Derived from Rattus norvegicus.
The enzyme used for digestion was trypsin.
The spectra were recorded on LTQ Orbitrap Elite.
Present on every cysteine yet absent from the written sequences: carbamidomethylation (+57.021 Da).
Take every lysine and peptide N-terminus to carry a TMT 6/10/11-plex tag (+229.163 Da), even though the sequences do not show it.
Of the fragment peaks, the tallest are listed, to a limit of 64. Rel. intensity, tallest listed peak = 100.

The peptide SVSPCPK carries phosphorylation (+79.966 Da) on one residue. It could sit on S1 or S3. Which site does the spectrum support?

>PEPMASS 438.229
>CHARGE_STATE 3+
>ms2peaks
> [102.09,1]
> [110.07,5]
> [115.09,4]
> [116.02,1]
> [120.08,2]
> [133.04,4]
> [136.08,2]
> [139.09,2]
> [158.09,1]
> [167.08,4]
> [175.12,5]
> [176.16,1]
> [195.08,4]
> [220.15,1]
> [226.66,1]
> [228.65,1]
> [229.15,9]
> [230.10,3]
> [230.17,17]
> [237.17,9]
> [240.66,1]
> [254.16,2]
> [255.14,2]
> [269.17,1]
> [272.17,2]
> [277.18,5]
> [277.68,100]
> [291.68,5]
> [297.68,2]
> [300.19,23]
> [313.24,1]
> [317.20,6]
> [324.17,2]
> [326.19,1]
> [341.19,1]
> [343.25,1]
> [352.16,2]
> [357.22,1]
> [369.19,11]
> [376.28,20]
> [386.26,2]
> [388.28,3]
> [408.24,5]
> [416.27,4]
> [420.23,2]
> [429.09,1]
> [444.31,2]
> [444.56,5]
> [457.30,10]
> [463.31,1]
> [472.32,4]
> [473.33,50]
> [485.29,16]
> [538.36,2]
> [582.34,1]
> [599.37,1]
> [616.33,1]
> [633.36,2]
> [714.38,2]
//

The fragment evidence, b1 at 317.20 and b2 at 416.27, agrees with S3 but not with S1. Result: site S3, SVS(ph)PCPK.

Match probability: 99%
Labelled peaks:
- C(cam) immonium, 133.04
- cleaved tag, 230.17
- y2²⁺, 237.17
- b1, 317.20
- y1, 376.28
- a2, 388.28
- b2, 416.27
- y2, 473.33
- b3-H3PO4, 485.29
- b4-H3PO4, 582.34
- y3-NH3, 616.33
- y3, 633.36